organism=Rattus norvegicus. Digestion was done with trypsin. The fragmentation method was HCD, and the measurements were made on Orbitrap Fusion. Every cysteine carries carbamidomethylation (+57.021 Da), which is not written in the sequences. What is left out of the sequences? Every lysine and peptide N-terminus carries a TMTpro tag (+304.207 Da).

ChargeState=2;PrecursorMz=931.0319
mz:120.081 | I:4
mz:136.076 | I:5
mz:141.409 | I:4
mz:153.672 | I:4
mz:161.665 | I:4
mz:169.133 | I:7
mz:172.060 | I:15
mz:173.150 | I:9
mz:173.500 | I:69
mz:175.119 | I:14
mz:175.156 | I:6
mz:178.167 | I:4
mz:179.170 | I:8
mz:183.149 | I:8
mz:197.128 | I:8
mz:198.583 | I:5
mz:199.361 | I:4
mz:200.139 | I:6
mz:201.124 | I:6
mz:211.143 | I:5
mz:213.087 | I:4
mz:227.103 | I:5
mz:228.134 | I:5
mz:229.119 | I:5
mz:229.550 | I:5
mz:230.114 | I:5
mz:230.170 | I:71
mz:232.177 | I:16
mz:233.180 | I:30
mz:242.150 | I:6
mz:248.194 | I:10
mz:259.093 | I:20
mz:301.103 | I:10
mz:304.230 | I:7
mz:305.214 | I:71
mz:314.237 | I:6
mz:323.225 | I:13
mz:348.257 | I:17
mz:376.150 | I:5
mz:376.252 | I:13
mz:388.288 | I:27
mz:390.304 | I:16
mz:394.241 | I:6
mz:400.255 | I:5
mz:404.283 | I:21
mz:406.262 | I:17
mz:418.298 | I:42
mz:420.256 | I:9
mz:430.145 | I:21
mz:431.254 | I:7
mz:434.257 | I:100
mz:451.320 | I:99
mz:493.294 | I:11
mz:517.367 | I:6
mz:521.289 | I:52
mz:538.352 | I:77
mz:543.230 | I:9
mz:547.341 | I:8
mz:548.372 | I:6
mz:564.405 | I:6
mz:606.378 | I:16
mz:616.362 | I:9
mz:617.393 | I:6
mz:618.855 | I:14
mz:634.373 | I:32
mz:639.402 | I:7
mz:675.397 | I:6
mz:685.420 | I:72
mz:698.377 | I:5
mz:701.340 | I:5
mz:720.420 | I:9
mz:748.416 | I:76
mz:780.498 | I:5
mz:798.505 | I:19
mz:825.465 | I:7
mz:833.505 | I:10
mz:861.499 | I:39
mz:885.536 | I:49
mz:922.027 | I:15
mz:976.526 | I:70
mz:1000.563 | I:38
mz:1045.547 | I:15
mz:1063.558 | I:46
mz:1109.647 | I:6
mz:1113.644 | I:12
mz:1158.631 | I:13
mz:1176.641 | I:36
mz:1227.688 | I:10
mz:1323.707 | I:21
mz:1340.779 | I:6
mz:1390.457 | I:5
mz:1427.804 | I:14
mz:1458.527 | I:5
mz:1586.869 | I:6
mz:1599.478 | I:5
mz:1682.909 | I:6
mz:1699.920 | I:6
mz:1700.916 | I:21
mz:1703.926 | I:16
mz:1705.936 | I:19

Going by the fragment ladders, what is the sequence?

Precursor neutral mass is 1860.049 Da (m/z 931.0319, charge state 2+).

Reading from the C-terminal end, the y series starts at water plus a proton (19.018):
y1 451.320: +432.302 = K(+304.21)
y2 538.352: +87.032 = S
y3 685.420: +147.068 = F
y4 798.505: +113.085 = L/I
y5 885.536: +87.031 = S
y6 1000.563: +115.027 = D
y7 1113.644: +113.081 = L/I
y8 1227.688: +114.044 = N
y9 1340.779: +113.091 = L/I
y10 1427.804: +87.025 = S
MH+ exceeds the last y ion by 433.25, corresponding to E with the terminal +304.21

Starting from a proton (1.007), the b series reads from the N-terminus:
b1 434.257: +433.250 = E with the terminal +304.21
b2 521.289: +87.032 = S
b3 634.373: +113.084 = L/I
b4 748.416: +114.043 = N
b5 861.499: +113.083 = L/I
b6 976.526: +115.027 = D
b7 1063.558: +87.032 = S
b8 1176.641: +113.083 = L/I
b9 1323.707: +147.066 = F
From the final b ion to the full peptide (MH+, water subtracted): 519.34 = perhaps K(+304.21) + S (order unknown)

The matched sequence, ESLNIDSIFSK, has a theoretical mass of 1860.049 Da. These steps cannot tell L from I.

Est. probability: 99%
Fragment matches: 434.26 [b1], 451.32 [y1], 538.35 [y2], 748.42 [b4], 685.42 [y3], 305.21 [intact tag], 976.53 [b6], 521.29 [b2], 885.54 [y5], 1063.56 [b7], 861.50 [b5], 1000.56 [y6], 1176.64 [b8], 634.37 [b3], 1323.71 [b9], 798.51 [y4], 406.26 [a1], 606.38 [a3], 1045.55 [b7-H2O], 922.03 [p-H2O 2+], 1427.80 [y10], 1158.63 [b8-H2O], 1113.64 [y7], 493.29 [a2], 1227.69 [y8], 833.51 [a5], 720.42 [a4], 616.36 [b3-H2O], 200.14 [int. LN-CO], 1340.78 [y9], 201.12 [int. SL], 228.13 [int. LN], 780.50 [y4-H2O], 229.12 [int. ID], 120.08 [immonium F]